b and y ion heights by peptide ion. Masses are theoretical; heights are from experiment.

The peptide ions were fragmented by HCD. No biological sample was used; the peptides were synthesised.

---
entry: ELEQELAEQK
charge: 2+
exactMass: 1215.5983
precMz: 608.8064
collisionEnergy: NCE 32
masses: [147.1128,243.1339,275.1714,372.1765,404.2140,423.2218,475.2511,500.2351,588.3351,629.2777,717.3777,845.4363,974.4789,1087.5630]
heights: [0.20,0.39,0.38,0.07,0.38,0.05,1.00,0.06,0.78,0.06,0.69,0.53,0.87,0.02]
assignment: ["y1","b2","y2","b3","y3","y7^2+","y4","b4","y5","b5","y6","y7","y8","y9"]

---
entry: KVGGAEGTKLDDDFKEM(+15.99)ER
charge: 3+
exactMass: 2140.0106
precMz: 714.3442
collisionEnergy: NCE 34
masses: [175.1190,228.1707,304.1616,428.2051,451.1969,485.7186,542.2933,543.2321,580.2396,657.2875,700.3624,708.3345,721.3350,771.8589,800.3696,828.4574,855.4029,957.4309,970.4299,1006.9651,1085.4568,1200.4838,1313.5677]
heights: [1.00,0.24,0.10,0.26,0.15,0.11,0.11,0.16,0.36,0.12,0.19,0.33,0.18,0.12,0.22,0.17,0.28,0.91,0.27,0.29,0.15,0.25,0.13]
assignment: ["y1","b2","y2","y6^2+","y3","y7^2+","b6","y8^2+","y4","y10^2+","b8","y5","y11^2+","y12^2+","y13^2+","b9","y6","y17^2+","y7","y18^2+","y8","y9","y10"]

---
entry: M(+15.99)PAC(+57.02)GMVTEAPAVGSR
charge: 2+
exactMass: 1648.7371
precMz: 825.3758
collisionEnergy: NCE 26
masses: [175.1190,245.0954,262.1510,316.1326,319.1725,418.2408,476.1632,489.2780,533.1847,586.3307,657.3679,664.2252,667.8132,703.3318,751.8582,763.2936,786.4105,864.3412,887.4581,986.5266,993.3839,1064.4209,1117.5670,1174.5885,1331.5792,1334.6191,1405.6562,1502.7090]
heights: [0.02,0.29,0.01,0.29,0.31,0.06,0.24,0.02,0.06,0.70,0.44,0.19,0.02,0.09,0.22,0.26,0.30,0.07,1.00,0.56,0.10,0.16,0.13,0.53,0.04,0.39,0.12,0.02]
assignment: ["y1","b2","y2","b3","y3","y4","b4","y5","b5","y6","y7","b6","y13^2+","y14^2+","y15^2+","b7","y8","b8","y9","y10","b9","b10","y11","y12","b13","y13","y14","y15"]

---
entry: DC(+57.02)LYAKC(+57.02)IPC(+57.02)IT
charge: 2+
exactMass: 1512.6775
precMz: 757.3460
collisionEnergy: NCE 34
masses: [120.0655,233.1496,276.0649,389.1489,393.1802,456.1911,490.2330,512.7332,552.2123,561.2595,623.2494,751.3444,891.4427,911.3750,962.4798,1024.4591,1125.5431,1281.5425]
heights: [0.10,0.21,1.00,0.65,0.12,0.07,0.78,0.03,0.24,0.04,0.29,0.09,0.06,0.51,0.07,0.53,0.04,0.08]
assignment: ["y1","y2","b2","b3","y3","b7^2+","y4","b8^2+","b4","b9^2+","b5","b6","y7","b7","y8","b8","y9","b10"]

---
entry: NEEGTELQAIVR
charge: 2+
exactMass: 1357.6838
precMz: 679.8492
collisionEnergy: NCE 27
masses: [175.1190,244.0928,274.1874,350.2292,373.1354,387.2714,414.7505,430.1569,458.3085,465.2744,493.7851,531.2045,558.3064,586.3671,622.8277,660.2471,699.4512,773.3312,828.4938,901.3898,929.5414,972.4269,986.5629,1085.5110,1115.6055,1184.5793,1244.6481]
heights: [0.19,1.00,0.27,0.01,0.45,0.17,0.01,0.07,0.35,0.01,0.01,0.05,0.05,0.46,0.02,0.05,0.48,0.02,0.37,0.02,0.20,0.02,0.81,0.01,0.67,0.01,0.01]
assignment: ["y1","b2","y2","y6^2+","b3","y3","y7^2+","b4","y4","y8^2+","y9^2+","b5","y10^2+","y5","y11^2+","b6","y6","b7","y7","b8","y8","b9","y9","b10","y10","b11","y11"]

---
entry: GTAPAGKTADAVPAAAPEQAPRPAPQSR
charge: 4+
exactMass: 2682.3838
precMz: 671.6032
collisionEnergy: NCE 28
masses: [159.0764,175.1190,327.1663,398.2034,435.7194,445.2372,454.7567,471.2380,487.2623,520.7722,548.6252,554.3045,583.3198,618.8258,640.3357,655.3522,667.3484,667.3522,684.3675,702.8707,738.3893,765.4011,773.9079,818.7665,822.4343,870.4316,871.9684,941.4687,1040.5371]
heights: [0.01,0.01,0.01,0.01,0.02,0.02,0.01,0.04,0.01,0.01,0.34,0.03,0.01,0.01,0.01,0.01,0.38,0.38,0.01,0.14,0.31,0.01,0.18,0.01,1.00,0.03,0.01,0.15,0.14]
assignment: ["b2","y1","b4","b5","b10^2+","y12^3+","y8^2+","b11^2+","y4","b12^2+","y16^3+","y10^2+","b7","y11^2+","b15^2+","y6","y20^3+","y12^2+","b8","y13^2+","y14^2+","b25^3+","y15^2+","y25^3+","y16^2+","b10","y17^2+","b11","b12"]

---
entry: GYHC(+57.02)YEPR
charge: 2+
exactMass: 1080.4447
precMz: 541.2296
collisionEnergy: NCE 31
masses: [175.1190,272.1717,358.1510,401.2143,431.1872,512.7189,518.1816,564.2776,681.2449,724.3083,810.2875,861.3672]
heights: [0.09,0.74,0.29,0.04,1.00,0.08,0.07,0.23,0.03,0.70,0.18,0.17]
assignment: ["y1","y2","b3","y3","y6^2+","y7^2+","b4","y4","b5","y5","b6","y6"]

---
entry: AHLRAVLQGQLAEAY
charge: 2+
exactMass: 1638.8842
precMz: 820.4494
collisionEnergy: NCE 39
masses: [182.0812,209.1033,253.1183,322.1874,381.2427,445.2720,473.7827,478.2885,537.8120,549.3256,594.3540,648.3940,761.4781,889.5366,946.5581,1074.6167,1187.7008,1318.7114,1387.7805,1431.7954]
heights: [0.73,0.79,0.32,0.24,0.40,0.88,0.66,0.25,0.60,0.21,0.14,0.71,1.00,0.44,0.72,0.72,0.10,0.04,0.05,0.04]
assignment: ["y1","b2","y2","b3","b7^2+","b8^2+","b9^2+","b4","b10^2+","b5","b11^2+","b6","b7","b8","b9","b10","b11","y12","b13","y13"]

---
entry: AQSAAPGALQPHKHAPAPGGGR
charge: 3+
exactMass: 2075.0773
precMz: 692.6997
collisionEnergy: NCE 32
masses: [200.1030,287.1350,443.2361,591.3180,611.3260,682.3631,775.9186,819.4220,824.4449,859.9635,895.4632,895.4821,938.9981,947.5170,1181.6287]
heights: [0.21,0.09,0.05,0.10,0.15,0.08,0.11,0.21,1.00,0.26,0.08,0.08,0.34,0.07,0.29]
assignment: ["b2","b3","y5","y12^2+","y7","y8","y16^2+","y9","y17^2+","y18^2+","b10","y19^2+","y20^2+","y10","y12"]